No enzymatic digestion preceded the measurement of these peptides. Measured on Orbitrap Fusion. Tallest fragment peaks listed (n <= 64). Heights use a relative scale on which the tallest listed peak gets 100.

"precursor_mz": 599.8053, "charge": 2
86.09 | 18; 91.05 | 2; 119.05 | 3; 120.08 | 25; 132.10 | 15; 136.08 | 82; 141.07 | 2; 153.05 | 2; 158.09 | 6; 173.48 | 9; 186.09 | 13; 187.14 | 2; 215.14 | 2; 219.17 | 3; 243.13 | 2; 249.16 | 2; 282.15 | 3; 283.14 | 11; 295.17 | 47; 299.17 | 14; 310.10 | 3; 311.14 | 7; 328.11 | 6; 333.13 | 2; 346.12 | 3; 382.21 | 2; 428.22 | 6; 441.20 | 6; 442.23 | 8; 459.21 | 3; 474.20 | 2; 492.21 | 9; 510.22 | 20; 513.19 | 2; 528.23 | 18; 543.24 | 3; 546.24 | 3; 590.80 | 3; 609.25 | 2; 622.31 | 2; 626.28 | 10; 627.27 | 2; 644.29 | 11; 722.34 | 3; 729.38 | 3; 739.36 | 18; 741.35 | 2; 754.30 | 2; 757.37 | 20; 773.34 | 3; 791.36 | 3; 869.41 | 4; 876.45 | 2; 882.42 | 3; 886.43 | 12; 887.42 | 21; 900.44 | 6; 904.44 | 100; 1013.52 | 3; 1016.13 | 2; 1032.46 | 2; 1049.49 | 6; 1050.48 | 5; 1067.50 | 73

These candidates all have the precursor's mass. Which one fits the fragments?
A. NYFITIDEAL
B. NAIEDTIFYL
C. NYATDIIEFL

B, sequence NAIEDTIFYL. In terms of matched b and y ions, the counts are 2 for A, 13 for B and 2 for C.

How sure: 99%
Ions assigned:
86.09 → imm L/I
120.08 → imm F
132.10 → y1
136.08 → imm Y
158.09 → a2
186.09 → b2
187.14 → int TI-CO
215.14 → int TI
243.13 → int IE
282.15 → b3-NH3
283.14 → int FY-CO
295.17 → y2
299.17 → b3
311.14 → int FY
328.11 → int EDT-H2O
346.12 → int EDT
428.22 → b4
442.23 → y3
459.21 → int IEDT
543.24 → b5
590.80 → p-H2O++
626.28 → b6-H2O
644.29 → b6
729.38 → a7
739.36 → b7-H2O
757.37 → b7
876.45 → a8
882.42 → y7-H2O
886.43 → b8-H2O
887.42 → b8-NH3
900.44 → y7
904.44 → b8
1013.52 → y8
1049.49 → b9-H2O
1050.48 → b9-NH3
1067.50 → b9